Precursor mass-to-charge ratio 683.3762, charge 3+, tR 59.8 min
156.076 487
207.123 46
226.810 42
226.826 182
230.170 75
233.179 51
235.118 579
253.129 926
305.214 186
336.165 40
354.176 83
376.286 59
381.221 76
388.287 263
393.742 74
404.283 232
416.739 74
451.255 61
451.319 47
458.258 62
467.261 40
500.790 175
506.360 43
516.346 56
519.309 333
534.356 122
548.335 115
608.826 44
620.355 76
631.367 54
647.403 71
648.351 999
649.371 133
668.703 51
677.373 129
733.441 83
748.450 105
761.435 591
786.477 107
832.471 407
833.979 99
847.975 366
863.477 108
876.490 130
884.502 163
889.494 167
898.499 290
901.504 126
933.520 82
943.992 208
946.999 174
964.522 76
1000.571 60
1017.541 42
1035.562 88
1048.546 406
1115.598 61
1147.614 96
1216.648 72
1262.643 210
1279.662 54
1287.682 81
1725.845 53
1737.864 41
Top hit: [TMTpro]-VDEIATDVDK[TMTpro]TPH, 99%
Modifications: a TMTpro tag on the N-terminus and a TMTpro tag on K10
Formula: C77[13C]14H148N18[15N]4O30
Monoisotopic mass: 2047.1083 Da
Mass error: -0.7 ppm
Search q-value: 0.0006
Measured neutral mass: 2047.107 Da
Termini: one end was not made by the enzyme
Residues the ladder does not order: none
Fragment ions: 156.076: y(1), 235.118: y(2)-18, 253.129: y(2), 305.214: intact tag, 336.165: y(3)-18, 354.176: y(3), 376.286: a(1), 393.742: y(4)^2, 404.283: b(1), 451.255: y(5)^2, 500.790: y(6)^2, 506.360: K[TMTpro]T-28 internal, 516.346: K[TMTpro]T-18 internal, 519.309: b(2), 534.356: K[TMTpro]T internal, 548.335: DK[TMTpro] internal, 608.826: y(8)^2, 620.355: a(3), 647.403: VDK[TMTpro] internal, 648.351: b(3), 677.373: parent-18^3, 733.441: a(4), 748.450: VDK[TMTpro]T internal, 761.435: b(4), 786.477: y(4), 832.471: b(5), 847.975: b(10)^2, 889.494: b(11)-18^2, 898.499: b(11)^2, 901.504: y(5), 933.520: b(6), 1000.571: y(6), 1048.546: b(7), 1115.598: y(7), 1147.614: b(8), 1216.648: y(8), 1262.643: b(9), 1287.682: y(9)

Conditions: Digest: trypsin. Measured on Orbitrap Fusion Lumos.